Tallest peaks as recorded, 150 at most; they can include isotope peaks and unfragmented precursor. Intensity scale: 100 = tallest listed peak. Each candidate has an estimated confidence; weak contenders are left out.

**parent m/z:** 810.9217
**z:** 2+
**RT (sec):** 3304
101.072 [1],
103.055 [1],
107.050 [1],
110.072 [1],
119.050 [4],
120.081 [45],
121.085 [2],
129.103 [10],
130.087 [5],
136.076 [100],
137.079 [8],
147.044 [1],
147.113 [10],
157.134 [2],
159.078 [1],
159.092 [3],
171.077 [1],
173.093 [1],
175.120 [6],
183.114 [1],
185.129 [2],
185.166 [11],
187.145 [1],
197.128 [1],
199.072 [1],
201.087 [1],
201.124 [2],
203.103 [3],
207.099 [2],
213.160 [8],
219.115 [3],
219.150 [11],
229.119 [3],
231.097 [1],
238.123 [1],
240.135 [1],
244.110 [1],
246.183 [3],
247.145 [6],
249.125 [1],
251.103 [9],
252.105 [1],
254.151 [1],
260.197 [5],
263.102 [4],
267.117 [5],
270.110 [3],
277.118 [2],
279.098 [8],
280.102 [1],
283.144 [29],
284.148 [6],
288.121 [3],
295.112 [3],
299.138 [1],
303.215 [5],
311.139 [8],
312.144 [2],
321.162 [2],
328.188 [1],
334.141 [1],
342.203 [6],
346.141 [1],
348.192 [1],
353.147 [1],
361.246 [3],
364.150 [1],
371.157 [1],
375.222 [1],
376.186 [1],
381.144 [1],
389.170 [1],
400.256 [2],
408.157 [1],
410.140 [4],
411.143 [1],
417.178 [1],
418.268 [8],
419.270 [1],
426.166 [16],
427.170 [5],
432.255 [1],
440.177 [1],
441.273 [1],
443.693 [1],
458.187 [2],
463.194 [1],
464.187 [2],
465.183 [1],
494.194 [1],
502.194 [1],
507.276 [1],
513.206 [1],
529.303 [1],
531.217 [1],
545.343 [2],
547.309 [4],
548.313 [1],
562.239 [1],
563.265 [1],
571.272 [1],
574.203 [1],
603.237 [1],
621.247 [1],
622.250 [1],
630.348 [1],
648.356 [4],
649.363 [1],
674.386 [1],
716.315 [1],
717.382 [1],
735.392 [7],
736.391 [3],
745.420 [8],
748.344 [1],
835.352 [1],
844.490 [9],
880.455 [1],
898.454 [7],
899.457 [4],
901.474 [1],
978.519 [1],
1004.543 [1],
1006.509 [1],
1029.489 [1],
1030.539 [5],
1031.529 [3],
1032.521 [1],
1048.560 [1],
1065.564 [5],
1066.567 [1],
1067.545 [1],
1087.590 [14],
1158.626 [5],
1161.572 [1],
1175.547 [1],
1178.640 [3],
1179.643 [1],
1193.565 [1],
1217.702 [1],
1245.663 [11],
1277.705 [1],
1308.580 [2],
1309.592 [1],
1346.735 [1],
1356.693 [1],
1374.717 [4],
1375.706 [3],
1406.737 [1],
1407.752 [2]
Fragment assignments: 175.120 [y1 +R], 303.215 [y2 +K], 432.255 [y3 +E], 545.343 [y4 +L], 674.386 [y5 +E], 745.420 [y6 +A], 844.490 [y7 +V], 1087.590 [y9 +GW], 1158.626 [y10 +A], 1245.663 [y11 +S], 1374.717 [y12 +E], 247.145 [b2 +VF], 376.186 [b3 +E], 507.276 [y8-NH3²⁺], 1356.693 [y12-H2O], 219.150 [a2], 348.192 [a3], 270.110 [int(ESA-H2O)], 288.121 [int(ESA)], 346.141 [int(FES-H2O)], 364.150 [int(FES)], 120.081 [immonium F], 159.092 [immonium W], 121.085 [immonium F isotope]
Proposed sequence: VFESAGWVAELEKR
ID confidence: very likely
Modifications: none
Chemical formula: C74H113N19O22
Calculated monoisotopic mass: 1619.8308 Da
Precursor error: -1.2 ppm
Cleavages seen: 11 of 13
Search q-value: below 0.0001
Measured neutral mass: 1619.829 Da
Another precursor seems to contribute: YFDYMYSTEGTLK/2 at m/z 809.36, with 147.113 [y1], 260.197 [y2], 311.139 [b2], 361.246 [y3], 418.268 [y4], 426.166 [b3], 547.309 [y5], 648.356 [y6], 735.392 [y7], 898.454 [y8], 1029.489 [y9]

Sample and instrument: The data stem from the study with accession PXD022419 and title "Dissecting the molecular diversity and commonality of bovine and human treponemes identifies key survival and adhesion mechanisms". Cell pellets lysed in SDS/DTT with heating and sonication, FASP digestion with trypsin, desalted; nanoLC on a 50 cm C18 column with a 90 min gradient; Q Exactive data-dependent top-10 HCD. Conditions of this sample: material: cell pellet. Digest: trypsin. Which instrument? Q Exactive.